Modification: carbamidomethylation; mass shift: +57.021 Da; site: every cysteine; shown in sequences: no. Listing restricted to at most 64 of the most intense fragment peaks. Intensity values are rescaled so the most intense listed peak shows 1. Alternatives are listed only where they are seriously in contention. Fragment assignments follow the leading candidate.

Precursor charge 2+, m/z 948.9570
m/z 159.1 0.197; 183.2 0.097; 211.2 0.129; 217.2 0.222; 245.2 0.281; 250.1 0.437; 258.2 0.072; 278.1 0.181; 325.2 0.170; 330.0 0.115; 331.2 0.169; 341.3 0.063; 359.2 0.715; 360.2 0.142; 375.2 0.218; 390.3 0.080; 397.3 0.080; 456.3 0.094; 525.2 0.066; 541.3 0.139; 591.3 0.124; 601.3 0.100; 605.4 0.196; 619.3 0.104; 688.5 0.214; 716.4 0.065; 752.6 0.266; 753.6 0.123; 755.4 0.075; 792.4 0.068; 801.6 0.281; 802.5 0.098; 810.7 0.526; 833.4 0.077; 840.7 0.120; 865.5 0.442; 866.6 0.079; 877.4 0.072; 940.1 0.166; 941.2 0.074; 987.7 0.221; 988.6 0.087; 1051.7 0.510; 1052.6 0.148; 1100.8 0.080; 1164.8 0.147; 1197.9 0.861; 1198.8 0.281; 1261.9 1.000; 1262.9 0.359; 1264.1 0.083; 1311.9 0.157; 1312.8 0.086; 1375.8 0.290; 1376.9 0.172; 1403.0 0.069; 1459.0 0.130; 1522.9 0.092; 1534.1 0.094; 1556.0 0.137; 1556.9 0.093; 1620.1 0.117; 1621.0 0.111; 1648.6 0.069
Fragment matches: 159.1: immonium W; 250.1: a2; 278.1: b2; 375.2: b3; 390.3: y4; 605.4: y6; 619.3: b5-NH3; 688.5: y12^2; 716.4: b6-NH3; 752.6: y7; 753.6: y7 isotope; 810.7: y14^2; 865.5: y8; 866.6: y8 isotope; 940.1: parent-H2O^2; 1051.7: y9; 1052.6: y9 isotope; 1164.8: y10; 1261.9: y11; 1262.9: y11 isotope; 1375.8: y12; 1376.9: y12 isotope; 1522.9: y13; 1620.1: y14; 1621.0: y14 isotope
First choice: NYPFNPLWIM(ox)SQSGAR (confidence 0.99)
Calculated monoisotopic mass: 1895.8989 Da; Explained intensity: 51%; Backbone bonds with an ion: 10 of 15; Protein match: DNA-directed RNA polymerase subunit beta' (rpoC, Q9RVW0); Residues: 1032-1047; Protein's organism: Deinococcus radiodurans; Residues whose order the peaks leave open: N1-Y2, S11-Q12, S13-R16

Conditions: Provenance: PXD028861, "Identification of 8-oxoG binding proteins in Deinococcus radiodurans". Sample species: Deinococcus radiodurans R1 = ATCC 13939 = DSM 20539. Conditions of this sample: strain: R1 (ATCC 13939); material: whole-cell lysate; genotype: wild type; treatment: 8-oxoG-modified RNA bait; medium: TGY; time: harvested at OD600 0.8; extract: RNA affinity pull-down eluate. The peptides result from digestion with trypsin. MS2 fragmentation method: HCD. Fragment masses are of low resolution, good to about 0.5 m/z.